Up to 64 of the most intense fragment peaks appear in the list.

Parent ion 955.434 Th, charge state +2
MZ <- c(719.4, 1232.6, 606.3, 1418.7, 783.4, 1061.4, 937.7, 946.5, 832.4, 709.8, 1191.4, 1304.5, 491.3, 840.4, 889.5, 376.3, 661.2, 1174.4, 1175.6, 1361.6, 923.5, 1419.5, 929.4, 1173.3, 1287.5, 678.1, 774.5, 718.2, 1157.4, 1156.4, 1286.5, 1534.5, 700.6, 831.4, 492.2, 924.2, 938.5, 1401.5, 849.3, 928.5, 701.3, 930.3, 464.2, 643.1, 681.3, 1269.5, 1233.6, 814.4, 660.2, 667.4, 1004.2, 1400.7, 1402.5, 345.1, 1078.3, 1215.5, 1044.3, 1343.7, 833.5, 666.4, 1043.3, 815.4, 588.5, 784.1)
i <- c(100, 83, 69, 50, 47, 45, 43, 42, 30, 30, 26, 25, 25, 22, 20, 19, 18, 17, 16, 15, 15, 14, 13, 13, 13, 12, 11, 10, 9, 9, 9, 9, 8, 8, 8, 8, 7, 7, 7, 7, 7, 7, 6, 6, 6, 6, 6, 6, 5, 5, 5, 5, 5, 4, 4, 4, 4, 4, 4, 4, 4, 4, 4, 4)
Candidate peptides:
#1 DDNFGEGNDGGILDDK(tmt) | 0.99
Mods: a TMT 6/10/11-plex tag on K16; Matched intensity: 79%; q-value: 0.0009; Organism: Homo sapiens; Neutral mass: 1908.853 Da
Peaks accounted for: 345.1 b3+; 376.3 y1+; 464.2 a4+; 491.3 y2+; 492.2 b4+; 606.3 y3+; 660.2 b6-H2O+; 661.2 b6-NH3+; 678.1 b6+; 681.3 y11++; 709.8 y12++; 718.2 b7-NH3+; 719.4 y4+; 774.5 y13-H2O++; 783.4 y13++; 814.4 y5-H2O+; 832.4 y5+; 833.5 y5+ iso1; 840.4 y14++; 849.3 b8+; 889.5 y6+; 928.5 y7-H2O+; 1004.2 b10-NH3+; 1061.4 y8+; 1078.3 b11+; 1173.3 b12-H2O+; 1174.4 b12-NH3+; 1175.6 y9+; 1191.4 b12+; 1215.5 y10-NH3+; 1232.6 y10+; 1233.6 y10+ iso1; 1286.5 b13-H2O+; 1287.5 b13-NH3+; 1304.5 b13+; 1343.7 y11-H2O+; 1361.6 y11+; 1400.7 y12-H2O+; 1401.5 b14-H2O+; 1418.7 y12+; 1419.5 b14+; 1534.5 b15+

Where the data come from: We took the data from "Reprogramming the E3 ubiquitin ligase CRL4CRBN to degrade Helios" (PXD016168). Organism of origin: Homo sapiens. Sample conditions: run type: fraction series; strain: Jurkat; material: cells; health: T-cell acute lymphoblastic leukemia cell line; time: 4 hours; tmt channels: vehicle (DMSO) x3, ALV1 1 µM, ALV2 1 µM; fraction: 1. The proteins were cleaved with trypsin. Fragmentation: CID; instrument: Orbitrap Fusion Lumos. Fragment masses are of low resolution, good to about 0.5 m/z.